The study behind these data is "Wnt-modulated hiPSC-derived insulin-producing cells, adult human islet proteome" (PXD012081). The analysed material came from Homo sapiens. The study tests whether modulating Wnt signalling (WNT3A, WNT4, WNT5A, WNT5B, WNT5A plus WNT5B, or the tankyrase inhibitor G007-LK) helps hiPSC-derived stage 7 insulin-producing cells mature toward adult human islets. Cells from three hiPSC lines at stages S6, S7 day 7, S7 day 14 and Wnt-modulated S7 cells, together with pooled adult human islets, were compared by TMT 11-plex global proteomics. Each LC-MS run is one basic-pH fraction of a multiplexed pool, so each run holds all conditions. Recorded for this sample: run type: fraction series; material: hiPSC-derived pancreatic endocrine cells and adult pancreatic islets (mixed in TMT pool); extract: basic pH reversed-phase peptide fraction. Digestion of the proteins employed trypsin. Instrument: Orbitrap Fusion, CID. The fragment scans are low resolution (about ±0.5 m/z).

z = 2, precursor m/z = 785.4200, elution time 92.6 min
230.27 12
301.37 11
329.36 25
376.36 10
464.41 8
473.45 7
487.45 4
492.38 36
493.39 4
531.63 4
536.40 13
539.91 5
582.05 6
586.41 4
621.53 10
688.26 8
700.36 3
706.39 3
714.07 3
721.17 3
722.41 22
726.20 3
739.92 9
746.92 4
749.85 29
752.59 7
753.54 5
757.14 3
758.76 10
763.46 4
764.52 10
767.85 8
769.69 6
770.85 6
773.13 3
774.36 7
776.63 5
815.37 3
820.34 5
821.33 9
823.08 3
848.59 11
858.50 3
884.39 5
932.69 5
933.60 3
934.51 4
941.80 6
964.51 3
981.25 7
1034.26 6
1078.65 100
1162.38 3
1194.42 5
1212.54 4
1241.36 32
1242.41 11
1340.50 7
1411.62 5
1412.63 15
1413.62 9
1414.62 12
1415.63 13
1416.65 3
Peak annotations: 376.36 y1 +K(+229.16), 536.40 y2 +C(+57.02), 722.41 y3 +W, 821.33 y4 +V, 1078.65 y6 +PC(+57.02), 539.91 y6++, 621.53 y7++ +Y, 329.36 b1 +(+229.16)-V, 492.38 b2 +Y, 848.59 b5 +PC(+57.02)V, 964.51 y5-NH3, 301.37 a1, 464.41 a2, 776.63 p-H2O++, 493.39 b2 iso1
Peptide: (+229.16)-VYPC(+57.02)VWC(+57.02)K(+229.16)
Probability correct: 0.99
Alternatives: none close
Modifications: a TMT 6/10/11-plex tag on the N-terminus, carbamidomethylation on C4, carbamidomethylation on C7 and a TMT 6/10/11-plex tag on K8 | Elemental formula: C67[13C]8H114N14[15N]2O16S2 | Theoretical neutral mass: 1568.8249 Da | Mass error: +0.3 ppm | Share of listed intensity explained: 44% | Bonds covered: 6 of 7 | Source protein: Zinc finger MYM-type protein 3 (ZMYM3, Q14202) | Residues: 495-502 | Measured neutral mass: 1568.825 Da